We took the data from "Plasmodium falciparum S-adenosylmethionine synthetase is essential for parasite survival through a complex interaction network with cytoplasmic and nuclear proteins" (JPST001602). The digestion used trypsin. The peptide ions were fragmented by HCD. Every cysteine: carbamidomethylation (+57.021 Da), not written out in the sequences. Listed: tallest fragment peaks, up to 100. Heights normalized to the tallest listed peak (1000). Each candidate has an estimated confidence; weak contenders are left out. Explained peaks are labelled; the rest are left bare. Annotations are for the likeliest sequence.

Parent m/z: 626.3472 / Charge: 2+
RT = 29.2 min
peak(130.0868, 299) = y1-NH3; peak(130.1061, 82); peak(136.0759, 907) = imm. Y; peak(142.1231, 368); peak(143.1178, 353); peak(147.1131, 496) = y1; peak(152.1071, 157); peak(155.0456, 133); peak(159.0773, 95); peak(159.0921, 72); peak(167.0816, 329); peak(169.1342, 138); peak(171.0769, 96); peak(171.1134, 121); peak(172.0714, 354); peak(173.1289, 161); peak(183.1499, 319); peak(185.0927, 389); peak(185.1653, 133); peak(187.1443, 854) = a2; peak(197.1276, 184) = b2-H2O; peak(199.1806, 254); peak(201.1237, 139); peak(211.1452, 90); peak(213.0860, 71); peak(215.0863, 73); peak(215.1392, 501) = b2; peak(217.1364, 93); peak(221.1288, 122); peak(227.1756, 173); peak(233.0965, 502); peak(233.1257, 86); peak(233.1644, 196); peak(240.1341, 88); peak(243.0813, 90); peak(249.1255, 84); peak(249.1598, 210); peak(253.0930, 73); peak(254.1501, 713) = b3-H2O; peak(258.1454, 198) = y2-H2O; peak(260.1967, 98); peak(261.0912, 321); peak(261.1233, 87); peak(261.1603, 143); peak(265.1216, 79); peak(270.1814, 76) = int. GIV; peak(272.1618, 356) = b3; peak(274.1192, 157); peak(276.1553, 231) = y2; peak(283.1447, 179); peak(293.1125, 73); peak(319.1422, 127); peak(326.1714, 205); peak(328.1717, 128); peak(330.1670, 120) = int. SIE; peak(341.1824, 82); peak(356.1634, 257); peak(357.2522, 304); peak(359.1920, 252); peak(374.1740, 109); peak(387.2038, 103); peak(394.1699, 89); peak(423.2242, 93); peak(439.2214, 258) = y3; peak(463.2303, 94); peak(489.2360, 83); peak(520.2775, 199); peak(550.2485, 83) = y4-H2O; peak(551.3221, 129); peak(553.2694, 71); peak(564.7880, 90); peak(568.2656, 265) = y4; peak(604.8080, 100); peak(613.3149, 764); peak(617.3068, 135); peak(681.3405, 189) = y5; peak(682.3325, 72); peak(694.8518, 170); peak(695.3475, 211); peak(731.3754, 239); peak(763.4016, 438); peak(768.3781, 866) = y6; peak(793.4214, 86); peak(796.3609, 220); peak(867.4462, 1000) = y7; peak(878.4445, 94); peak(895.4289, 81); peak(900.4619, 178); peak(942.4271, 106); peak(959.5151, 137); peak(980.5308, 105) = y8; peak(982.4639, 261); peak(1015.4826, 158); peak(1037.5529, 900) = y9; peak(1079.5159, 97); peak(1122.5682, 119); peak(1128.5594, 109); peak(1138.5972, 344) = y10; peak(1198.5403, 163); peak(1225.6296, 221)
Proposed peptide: LTGIVSIEYEK, probability 0.99
Modified residues: none
Elemental formula: C57H94N12O19
Calculated mass: 1250.6758 Da
Mass error: +3.2 ppm
Neutral mass: 1250.680 Da
Order not fixed by the main ion series: none
Likely interfering peptide: EMILYPIDHPDKFEK (3+, m/z 625.65): b2 = 261.0912, b3 = 374.1740, y3 = 423.2242, y4 = 551.3221, y6 = 763.4016, y7 = 900.4619, y8 = 1015.4826, y10 = 1225.6296